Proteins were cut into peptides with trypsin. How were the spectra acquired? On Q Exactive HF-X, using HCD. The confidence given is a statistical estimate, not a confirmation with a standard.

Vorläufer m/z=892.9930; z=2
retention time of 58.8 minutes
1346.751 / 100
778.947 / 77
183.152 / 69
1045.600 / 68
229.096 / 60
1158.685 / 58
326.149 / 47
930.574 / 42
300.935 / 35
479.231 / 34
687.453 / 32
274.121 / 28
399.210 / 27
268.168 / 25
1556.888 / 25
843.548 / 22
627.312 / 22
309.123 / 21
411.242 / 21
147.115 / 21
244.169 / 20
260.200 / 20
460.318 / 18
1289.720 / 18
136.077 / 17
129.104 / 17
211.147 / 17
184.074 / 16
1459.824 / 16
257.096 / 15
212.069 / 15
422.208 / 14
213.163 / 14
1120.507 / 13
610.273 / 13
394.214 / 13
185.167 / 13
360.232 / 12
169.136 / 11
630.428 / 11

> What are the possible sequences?
  NNPIGMIDSGVGGLTVIK | 99%

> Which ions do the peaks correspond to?
y(1) = 147.115 | y(2) = 260.200 | y(4) = 460.318 | y(6) = 630.428 | y(7) = 687.453 | y(9) = 843.548 | y(10) = 930.574 | y(11) = 1045.600 | y(12) = 1158.685 | y(13) = 1289.720 | y(14) = 1346.751 | y(15) = 1459.824 | y(16) = 1556.888 | y(16)^2+ = 778.947 | b(2) = 229.096 | b(3) = 326.149 | y(1)-H2O = 129.104 | b(2)-NH3 = 212.069 | b(3)-NH3 = 309.123 | b(4)-NH3 = 422.208 | b(5)-NH3 = 479.231 | b(6)-NH3 = 610.273 | int PI-CO = 183.152 | int VI-CO = 185.167 | int PI = 211.147 | int VI = 213.163 | int PIG = 268.168 | int PIGM = 399.210

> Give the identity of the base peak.
m/z 1346.751, ion y(14), the last 14 residues (GMIDSGVGGLTVIK), charge 1+.